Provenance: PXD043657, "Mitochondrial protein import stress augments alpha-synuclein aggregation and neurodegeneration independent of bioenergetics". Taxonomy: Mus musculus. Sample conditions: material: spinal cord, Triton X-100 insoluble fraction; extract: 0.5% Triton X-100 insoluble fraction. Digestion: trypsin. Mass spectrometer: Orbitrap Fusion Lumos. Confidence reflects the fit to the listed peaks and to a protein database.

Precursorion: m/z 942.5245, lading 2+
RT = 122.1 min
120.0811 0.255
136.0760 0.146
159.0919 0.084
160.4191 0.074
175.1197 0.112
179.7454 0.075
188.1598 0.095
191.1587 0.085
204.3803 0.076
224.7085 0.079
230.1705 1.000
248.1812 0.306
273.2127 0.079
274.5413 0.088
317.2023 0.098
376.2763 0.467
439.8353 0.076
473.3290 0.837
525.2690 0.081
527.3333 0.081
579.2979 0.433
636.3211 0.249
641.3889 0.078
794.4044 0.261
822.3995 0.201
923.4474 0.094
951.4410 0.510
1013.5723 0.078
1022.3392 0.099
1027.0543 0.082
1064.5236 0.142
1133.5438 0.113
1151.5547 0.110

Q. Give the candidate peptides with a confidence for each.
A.
#1 [+229.1629]-SFDGWEISFIPK[+229.1629] (confidence 99%)

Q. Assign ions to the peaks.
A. 120.08 imm. F, 159.09 imm. W, 230.17 cleaved tag, 317.20 b1, 376.28 y1, 473.33 y2, 579.30 b3, 636.32 b4, 794.40 a5, 822.40 b5, 923.45 a6, 951.44 b6, 1064.52 b7, 1133.54 b8-H2O, 1151.55 b8

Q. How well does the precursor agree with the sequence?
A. Taking 942.5190 as the calculated m/z, the error equals +5.8 ppm.

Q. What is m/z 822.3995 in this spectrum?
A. Assignment for m/z 822.3995: b5, i.e. the first 5 residues (SFDGW), charge 1+.